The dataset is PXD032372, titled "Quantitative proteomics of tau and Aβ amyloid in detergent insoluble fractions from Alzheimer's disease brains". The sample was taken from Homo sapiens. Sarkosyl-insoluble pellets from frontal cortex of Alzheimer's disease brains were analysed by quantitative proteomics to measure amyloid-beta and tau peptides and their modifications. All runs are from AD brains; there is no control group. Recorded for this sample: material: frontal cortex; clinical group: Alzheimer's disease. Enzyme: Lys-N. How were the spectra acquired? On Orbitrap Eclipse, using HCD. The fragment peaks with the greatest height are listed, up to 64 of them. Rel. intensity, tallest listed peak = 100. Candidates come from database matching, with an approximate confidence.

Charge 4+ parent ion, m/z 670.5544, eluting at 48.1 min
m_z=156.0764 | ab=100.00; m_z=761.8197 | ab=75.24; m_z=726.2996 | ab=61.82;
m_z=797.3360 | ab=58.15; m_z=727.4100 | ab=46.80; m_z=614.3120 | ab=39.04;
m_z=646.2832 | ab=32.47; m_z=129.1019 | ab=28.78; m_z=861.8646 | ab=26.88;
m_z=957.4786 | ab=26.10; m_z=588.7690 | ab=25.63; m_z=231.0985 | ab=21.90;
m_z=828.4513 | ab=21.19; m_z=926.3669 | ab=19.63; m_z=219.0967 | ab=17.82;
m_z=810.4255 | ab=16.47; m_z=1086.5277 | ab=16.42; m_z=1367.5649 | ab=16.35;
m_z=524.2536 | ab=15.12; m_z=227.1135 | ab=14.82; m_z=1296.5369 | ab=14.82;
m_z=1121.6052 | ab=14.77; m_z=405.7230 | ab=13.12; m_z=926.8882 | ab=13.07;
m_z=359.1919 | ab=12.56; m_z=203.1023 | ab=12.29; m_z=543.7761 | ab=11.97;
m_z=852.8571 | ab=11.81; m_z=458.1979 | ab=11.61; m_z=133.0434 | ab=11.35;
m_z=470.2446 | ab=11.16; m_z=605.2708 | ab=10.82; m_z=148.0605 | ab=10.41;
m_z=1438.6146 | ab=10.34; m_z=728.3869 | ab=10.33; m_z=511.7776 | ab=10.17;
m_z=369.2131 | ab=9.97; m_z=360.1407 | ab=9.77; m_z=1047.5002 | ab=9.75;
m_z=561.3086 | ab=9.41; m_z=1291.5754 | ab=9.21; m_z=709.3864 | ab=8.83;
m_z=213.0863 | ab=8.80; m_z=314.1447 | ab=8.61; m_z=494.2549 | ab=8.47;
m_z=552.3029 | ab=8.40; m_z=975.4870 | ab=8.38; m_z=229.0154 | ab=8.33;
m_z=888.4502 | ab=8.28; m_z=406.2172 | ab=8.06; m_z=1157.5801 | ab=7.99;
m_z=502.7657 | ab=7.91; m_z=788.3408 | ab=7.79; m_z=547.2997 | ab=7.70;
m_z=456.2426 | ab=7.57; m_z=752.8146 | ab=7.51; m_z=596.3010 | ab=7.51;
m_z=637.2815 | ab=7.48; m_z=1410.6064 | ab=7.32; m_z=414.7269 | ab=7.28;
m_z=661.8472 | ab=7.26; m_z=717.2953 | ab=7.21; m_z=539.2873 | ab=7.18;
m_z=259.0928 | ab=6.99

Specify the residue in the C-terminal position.
Histidine, i.e. H.

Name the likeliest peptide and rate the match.
KETPTGLTEEAAC(cam)DEGQRTFGSSAH
Estimated confidence: secure, 99%
Alternatives: none in contention

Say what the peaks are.
133.0434 imm C(cam); 156.0764 y1; 203.1023 ET-CO internal; 213.0863 ET-H2O internal; 227.1135 y2; 231.0985 ET internal; 259.0928 EE internal; 314.1447 y3; 359.1919 b3; 360.1407 TEE internal; 369.2131 PTGL internal; 405.7230 b8-H2O 2+; 406.2172 b8-NH3 2+; 414.7269 b8 2+; 456.2426 b4; 458.1979 y5; 470.2446 b9-H2O 2+; 524.2536 y10 2+; 539.2873 b5-H2O; 543.7761 b10 2+; 588.7690 y11 2+; 596.3010 b6-H2O; 605.2708 y6; 614.3120 b6; 637.2815 y12-H2O 2+; 646.2832 y12 2+; 709.3864 b7-H2O; 717.2953 y13-H2O 2+; 726.2996 y13 2+; 727.4100 b7; 752.8146 y14-H2O 2+; 761.8197 y14 2+; 788.3408 y15-H2O 2+; 797.3360 y15 2+; 810.4255 b8-H2O; 828.4513 b8; 852.8571 y16-H2O 2+; 861.8646 y16 2+; 926.3669 y17 2+; 957.4786 b9; 1047.5002 y10; 1086.5277 b10; 1157.5801 b11; 1291.5754 y12

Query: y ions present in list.
y1, y2, y3, y5, y6, y10, y11, y12, y13, y14, y15, y16 and y17.

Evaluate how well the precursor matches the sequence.
m/z (calc) = 670.5542; error = +0.2 ppm.

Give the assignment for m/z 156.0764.
The signal at m/z 156.0764 corresponds to y1, namely the last residue (H), charge 1+.